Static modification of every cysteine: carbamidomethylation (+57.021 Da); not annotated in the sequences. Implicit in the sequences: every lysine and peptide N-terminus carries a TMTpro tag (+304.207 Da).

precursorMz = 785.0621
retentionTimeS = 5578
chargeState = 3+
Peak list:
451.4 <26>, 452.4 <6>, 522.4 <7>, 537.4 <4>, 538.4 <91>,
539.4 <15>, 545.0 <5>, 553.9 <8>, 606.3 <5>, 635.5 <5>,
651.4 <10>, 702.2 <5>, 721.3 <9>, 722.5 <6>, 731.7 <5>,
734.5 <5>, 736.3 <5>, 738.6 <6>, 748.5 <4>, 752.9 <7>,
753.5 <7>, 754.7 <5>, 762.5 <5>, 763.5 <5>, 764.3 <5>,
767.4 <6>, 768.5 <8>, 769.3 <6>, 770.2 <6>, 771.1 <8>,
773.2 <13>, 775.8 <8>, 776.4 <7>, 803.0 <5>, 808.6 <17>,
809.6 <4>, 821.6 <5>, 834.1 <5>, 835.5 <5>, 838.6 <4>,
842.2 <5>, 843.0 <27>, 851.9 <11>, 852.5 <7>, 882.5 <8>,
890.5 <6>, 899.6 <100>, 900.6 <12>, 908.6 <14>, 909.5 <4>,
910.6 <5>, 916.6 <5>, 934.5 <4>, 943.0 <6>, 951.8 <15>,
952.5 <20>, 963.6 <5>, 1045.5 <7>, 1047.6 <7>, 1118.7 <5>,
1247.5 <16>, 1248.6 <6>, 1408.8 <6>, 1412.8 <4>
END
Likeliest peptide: ADN[Deamidated]FEYSDPVDGSISK (95%)
Modifications: deamidation on N3
Intensity explained: 62%
Bonds covered: 10 of 15
Protein match: Phosphoglucomutase-1 (Pgm1, P38652)
Order not fixed by the main ion series: A1-N3, S7-D8, P9-V10, D11-G12
Fragment matches: 451.4 is y1, 452.4 is y1+i, 538.4 is y2, 539.4 is y2+i, 553.9 is y8(2+), 606.3 is b3, 651.4 is y3, 738.6 is y4, 753.5 is b4, 754.7 is b4+i, 771.1 is b11-H2O(2+), 808.6 is b12(2+), 843.0 is b13-H2O(2+), 851.9 is b13(2+), 882.5 is b5, 899.6 is b14-H2O(2+), 908.6 is b14(2+), 910.6 is y6, 943.0 is b15-H2O(2+), 951.8 is b15(2+), 1045.5 is b6, 1247.5 is b8, 1248.6 is b8+i

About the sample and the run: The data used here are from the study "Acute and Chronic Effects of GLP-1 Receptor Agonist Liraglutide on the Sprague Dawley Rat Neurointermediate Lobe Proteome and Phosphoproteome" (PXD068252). The sample originates from Rattus norvegicus. For digestion, trypsin was used. Recorded with CID fragmentation (instrument: Orbitrap Fusion Lumos). Expect fragment mass errors of up to 0.5 m/z.